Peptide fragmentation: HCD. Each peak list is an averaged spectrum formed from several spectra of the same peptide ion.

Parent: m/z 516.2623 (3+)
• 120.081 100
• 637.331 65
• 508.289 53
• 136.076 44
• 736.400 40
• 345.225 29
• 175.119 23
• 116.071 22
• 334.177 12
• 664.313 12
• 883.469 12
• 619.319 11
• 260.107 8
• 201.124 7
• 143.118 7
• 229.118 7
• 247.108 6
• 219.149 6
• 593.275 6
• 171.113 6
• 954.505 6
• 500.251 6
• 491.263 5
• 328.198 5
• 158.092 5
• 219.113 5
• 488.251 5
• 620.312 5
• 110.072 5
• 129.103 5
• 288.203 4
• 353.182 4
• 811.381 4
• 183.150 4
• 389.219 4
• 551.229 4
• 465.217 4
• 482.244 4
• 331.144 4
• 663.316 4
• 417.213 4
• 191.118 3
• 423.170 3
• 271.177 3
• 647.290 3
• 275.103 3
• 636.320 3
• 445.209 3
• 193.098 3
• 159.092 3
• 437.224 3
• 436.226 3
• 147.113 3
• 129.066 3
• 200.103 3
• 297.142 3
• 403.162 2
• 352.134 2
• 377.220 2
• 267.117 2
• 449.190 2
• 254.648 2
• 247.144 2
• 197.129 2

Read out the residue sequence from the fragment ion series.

Precursor m/z 516.2623 at 3+ works out to 1545.765 Da neutral mass.

y-ion ladder, read starting at the C-terminus, from H2O plus a proton (19.018):
y1 175.119: +156.101 = R
y2 288.203: +113.084 = L/I
y3 345.225: +57.022 = G
y4 508.289: +163.064 = Y
y5 637.331: +129.042 = E
y6 736.400: +99.069 = V
y7 883.469: +147.069 = F
y8 954.505: +71.036 = A
Remaining mass between the last y ion and MH+: 592.27 = a gap, left open

From a start of one proton (1.007), the b ions read from the N-terminal end:
b2 171.113: +170.106 = perhaps A + V, or G + L/I (order unknown)
b3 334.177: +163.064 = Y
b4 465.217: +131.040 = M
b5 593.275: +128.058 = Q
b6 664.313: +71.038 = A
b7 811.381: +147.068 = F

What the steps support is {170.106}YMQAFVEYGLR; they leave the rest open. L stands for leucine or isoleucine, which have the same mass.

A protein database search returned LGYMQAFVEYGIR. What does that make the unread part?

170.106 = LG (calculated 170.106)
Its calculated mass is 1545.765 Da, and the precursor gives 1545.765.

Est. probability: 0.99
Peaks accounted for: Imm-F at 120.08 | Imm-Y at 136.08 | a2 at 143.12 | y1-NH3 at 158.09 | b2 at 171.11 | y1 at 175.12 | internal-AF-CO at 191.12 | internal-QA at 200.10 | internal-VE-CO at 201.12 | internal-AF at 219.11 | internal-FV-CO at 219.15 | internal-VE at 229.12 | internal-FV at 247.14 | y4++ at 254.65 | internal-MQ at 260.11 | y2-NH3 at 271.18 | y2 at 288.20 | y3-NH3 at 328.20 | internal-MQA at 331.14 | b3 at 334.18 | y3 at 345.23 | internal-GYM at 352.13 | internal-YMQ at 423.17 | a4 at 437.22 | b4 at 465.22 | y4-NH3 at 491.26 | y4 at 508.29 | b5 at 593.28 | y5-H2O at 619.32 | y5-H2O 13C at 620.31 | a6 at 636.32 | y5 at 637.33 | b6-NH3 at 647.29 | b6 at 664.31 | y6 at 736.40 | b7 at 811.38 | y7 at 883.47 | y8 at 954.51